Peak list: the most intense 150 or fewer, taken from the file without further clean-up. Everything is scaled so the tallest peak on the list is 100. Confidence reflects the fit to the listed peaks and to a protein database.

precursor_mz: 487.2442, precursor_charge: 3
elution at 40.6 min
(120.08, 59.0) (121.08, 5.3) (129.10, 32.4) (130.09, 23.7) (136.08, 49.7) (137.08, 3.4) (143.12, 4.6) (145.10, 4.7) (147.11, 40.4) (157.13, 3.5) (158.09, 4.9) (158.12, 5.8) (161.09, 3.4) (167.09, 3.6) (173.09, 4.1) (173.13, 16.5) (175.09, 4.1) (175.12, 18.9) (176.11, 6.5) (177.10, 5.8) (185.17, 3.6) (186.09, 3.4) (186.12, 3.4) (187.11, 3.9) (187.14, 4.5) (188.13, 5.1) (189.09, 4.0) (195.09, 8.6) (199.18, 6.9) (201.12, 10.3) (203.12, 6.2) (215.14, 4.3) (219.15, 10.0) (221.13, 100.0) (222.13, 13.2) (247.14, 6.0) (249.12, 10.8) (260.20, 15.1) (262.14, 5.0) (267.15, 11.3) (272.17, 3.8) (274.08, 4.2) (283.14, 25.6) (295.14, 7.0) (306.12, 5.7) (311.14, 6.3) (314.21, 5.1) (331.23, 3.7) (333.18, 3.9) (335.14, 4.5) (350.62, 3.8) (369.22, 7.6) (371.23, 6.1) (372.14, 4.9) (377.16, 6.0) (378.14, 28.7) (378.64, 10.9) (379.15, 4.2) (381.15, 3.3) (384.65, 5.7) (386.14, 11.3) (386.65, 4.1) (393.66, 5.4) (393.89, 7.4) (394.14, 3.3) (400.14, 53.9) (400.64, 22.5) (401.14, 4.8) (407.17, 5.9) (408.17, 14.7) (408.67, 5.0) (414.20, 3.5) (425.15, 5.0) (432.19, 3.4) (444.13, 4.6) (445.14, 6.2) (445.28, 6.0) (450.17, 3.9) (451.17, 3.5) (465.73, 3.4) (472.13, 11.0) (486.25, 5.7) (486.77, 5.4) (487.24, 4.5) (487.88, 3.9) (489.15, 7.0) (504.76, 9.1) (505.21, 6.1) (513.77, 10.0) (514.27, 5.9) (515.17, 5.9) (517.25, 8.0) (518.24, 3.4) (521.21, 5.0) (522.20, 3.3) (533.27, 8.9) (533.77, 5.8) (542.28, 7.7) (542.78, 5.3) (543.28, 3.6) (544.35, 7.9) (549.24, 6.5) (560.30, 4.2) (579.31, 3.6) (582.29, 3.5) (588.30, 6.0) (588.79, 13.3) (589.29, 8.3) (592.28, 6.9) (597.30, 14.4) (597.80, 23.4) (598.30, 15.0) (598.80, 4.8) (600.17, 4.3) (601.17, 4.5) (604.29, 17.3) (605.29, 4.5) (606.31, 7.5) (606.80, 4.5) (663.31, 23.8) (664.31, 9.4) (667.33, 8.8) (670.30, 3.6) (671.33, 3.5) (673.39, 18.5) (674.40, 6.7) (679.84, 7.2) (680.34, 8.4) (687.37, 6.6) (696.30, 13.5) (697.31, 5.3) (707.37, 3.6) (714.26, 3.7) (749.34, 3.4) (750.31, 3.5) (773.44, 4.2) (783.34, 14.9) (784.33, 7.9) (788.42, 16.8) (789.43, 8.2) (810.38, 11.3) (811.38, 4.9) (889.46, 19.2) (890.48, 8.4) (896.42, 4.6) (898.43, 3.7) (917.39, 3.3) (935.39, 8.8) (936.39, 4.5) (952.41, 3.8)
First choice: TFQGHTN[Deamidated]EVNAIK (firm)
Modified residues: deamidation on N7
Formula: C63H98N18O22
Monoisotopic mass: 1458.7103 Da
Precursor error: +0.3 ppm
Measured neutral mass: 1458.711 Da
Order not shown by the fragments: none
Fragment annotation: a2 at 221.13, Imm-F at 120.08, y1 at 147.11, y1-H2O at 129.10, y1-NH3 at 130.09, y11-NH3^2 at 597.80, y8 at 889.46, y6 at 673.39, y7 at 788.42, y2 at 260.20, y11-NH3^2 isotope at 598.30, y11-H2O^2 at 597.30, a2 isotope at 222.13, b2 at 249.12, y9^2 at 513.77, y9-H2O^2 at 504.76, y10-H2O^2 at 533.27, y12^2 isotope at 680.34, y7 isotope at 789.43, y5 at 544.35, y10^2 at 542.28, y11^2 at 606.31, y12^2 at 679.84, y6 isotope at 674.40, y4 at 445.28, y9^2 isotope at 514.27, y10^2 isotope at 542.78, Imm-F isotope at 121.08, y3-NH3 at 314.21, y11-NH3^2 2nd isotope at 598.80, y3 at 331.23, y10^2 2nd isotope at 543.28, y12-NH3^2 at 671.33, internal EVNA at 414.20

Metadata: Sample species: Homo sapiens. Sample conditions: run type: fraction series; strain: HEK293; material: cells; dose: 250 µg peptide; fraction: 04. Digested with trypsin. Fragmented by HCD.